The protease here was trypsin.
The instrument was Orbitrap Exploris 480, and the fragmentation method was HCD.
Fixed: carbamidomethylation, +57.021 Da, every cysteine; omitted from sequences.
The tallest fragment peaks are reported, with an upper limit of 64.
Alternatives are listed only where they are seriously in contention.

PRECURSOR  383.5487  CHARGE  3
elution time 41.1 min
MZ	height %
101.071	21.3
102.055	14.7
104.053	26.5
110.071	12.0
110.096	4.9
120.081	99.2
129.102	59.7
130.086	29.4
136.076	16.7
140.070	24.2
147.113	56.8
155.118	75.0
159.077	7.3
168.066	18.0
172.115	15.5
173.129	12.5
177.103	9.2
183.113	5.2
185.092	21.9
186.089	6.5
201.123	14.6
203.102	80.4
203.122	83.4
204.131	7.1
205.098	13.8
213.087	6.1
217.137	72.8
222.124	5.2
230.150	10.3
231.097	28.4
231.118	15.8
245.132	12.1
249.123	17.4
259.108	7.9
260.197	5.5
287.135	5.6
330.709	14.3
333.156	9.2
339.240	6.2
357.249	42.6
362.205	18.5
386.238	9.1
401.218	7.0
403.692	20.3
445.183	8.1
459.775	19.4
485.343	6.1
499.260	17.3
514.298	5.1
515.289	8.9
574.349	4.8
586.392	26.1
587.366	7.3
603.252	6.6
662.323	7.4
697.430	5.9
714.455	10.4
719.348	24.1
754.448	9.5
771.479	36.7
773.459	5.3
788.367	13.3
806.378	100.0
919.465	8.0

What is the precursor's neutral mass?
Mass (neutral) 1147.624 Da, computed as (m/z − 1.00728) × 3.

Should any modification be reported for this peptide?
No.

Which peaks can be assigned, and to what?
mz,ion
101.071,imm. Q
102.055,imm. E
120.081,imm. F
129.102,y1-H2O
130.086,y1-NH3
147.113,y1
203.102,a2
213.087,b2-H2O
231.097,b2
260.197,y2
287.135,internal GQT
333.156,internal FGQ
339.240,y3-H2O
357.249,y3
386.238,y7 2+
459.775,y8 2+
485.343,y4
515.289,y9-H2O 2+
586.392,y5
697.430,y6-NH3
714.455,y6
754.448,y7-NH3
771.479,y7

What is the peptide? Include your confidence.
TEFGQTKPLK [0.99]

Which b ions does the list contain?
b2.

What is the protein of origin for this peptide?
Adenosylhomocysteinase (ahcY, Q1MNC6, Rhizobium johnstonii), residues 37 to 46 (other genes whose proteins hold it: 1).

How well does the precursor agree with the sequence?
The deviation from the calculated m/z of 383.5485 is +0.5 ppm.